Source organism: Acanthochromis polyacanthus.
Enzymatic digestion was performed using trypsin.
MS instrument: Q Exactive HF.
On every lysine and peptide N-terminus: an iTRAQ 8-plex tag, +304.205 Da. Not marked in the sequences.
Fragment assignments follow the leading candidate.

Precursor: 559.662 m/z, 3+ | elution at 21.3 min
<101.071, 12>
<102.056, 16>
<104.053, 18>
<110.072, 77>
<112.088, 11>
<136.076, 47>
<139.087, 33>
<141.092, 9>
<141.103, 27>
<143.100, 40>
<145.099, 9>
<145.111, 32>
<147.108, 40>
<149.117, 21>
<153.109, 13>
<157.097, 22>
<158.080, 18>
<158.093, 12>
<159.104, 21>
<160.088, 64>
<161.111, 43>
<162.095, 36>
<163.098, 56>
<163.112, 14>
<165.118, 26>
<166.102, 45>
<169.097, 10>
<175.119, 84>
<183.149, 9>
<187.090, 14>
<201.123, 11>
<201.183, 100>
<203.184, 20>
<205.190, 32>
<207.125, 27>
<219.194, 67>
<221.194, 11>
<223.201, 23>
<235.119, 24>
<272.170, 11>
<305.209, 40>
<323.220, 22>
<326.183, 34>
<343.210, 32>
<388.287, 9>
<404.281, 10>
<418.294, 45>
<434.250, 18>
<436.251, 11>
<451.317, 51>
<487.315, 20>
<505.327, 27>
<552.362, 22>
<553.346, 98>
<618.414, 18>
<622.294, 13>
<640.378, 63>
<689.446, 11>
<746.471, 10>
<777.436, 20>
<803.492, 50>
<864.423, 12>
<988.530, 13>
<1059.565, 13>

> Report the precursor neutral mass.
1675.964 Da [(m/z − 1.00728) × 3].

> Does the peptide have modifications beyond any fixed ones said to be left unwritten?
Nope.

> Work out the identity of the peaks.
175.119 is y1+, 343.210 is y3+, 553.346 is y5+, 640.378 is y6+, 777.436 is y7+, 988.530 is y10+, 1059.565 is y11+, 418.294 is b1+, 505.327 is b2+, 618.414 is b3+, 689.446 is b4+, 746.471 is b5+, 803.492 is b6+, 158.093 is y1-NH3+, 326.183 is y3-NH3+, 487.315 is b2-H2O+, 110.072 is immonium H, 112.088 is immonium R-NH3

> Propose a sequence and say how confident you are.
  LSLAGGPHSPLPAR 0.99